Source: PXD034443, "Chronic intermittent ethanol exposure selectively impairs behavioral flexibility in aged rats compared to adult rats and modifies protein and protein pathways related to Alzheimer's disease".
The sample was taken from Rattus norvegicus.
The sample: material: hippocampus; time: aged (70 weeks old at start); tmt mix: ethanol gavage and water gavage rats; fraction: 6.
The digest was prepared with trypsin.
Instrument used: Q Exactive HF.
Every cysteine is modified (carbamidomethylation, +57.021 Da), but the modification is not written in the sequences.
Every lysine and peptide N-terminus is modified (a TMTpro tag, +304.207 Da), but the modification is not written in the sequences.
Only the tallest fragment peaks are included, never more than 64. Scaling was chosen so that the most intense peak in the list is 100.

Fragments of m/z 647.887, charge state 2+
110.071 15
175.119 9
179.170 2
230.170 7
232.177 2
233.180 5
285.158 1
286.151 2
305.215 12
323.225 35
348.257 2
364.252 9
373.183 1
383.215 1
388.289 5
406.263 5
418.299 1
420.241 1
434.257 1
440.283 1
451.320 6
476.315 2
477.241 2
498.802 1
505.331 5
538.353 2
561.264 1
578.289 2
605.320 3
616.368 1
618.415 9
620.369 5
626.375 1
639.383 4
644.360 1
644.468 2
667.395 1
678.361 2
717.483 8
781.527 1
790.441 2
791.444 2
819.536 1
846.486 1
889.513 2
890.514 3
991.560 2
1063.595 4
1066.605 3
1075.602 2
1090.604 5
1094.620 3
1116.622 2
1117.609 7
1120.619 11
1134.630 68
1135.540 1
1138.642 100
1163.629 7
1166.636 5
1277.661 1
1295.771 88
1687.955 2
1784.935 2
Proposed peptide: TVIVTSSQR
P(correct): 90%
Other candidates: nothing close
Calculated monoisotopic mass: 1293.7577 Da; Matched intensity: 12%; Backbone bonds with an ion: 6 of 8; Observed mass: 1293.759 Da; Order not fixed by the main ion series: S6-Q8
Peak assignments: 175.119 = y1, 477.241 = y4, 578.289 = y5, 790.441 = y7, 889.513 = y8, 406.263 = b1, 505.331 = b2, 618.415 = b3, 717.483 = b4, 286.151 = y2-NH3, 373.183 = y3-NH3, 561.264 = y5-NH3, 305.215 = intact tag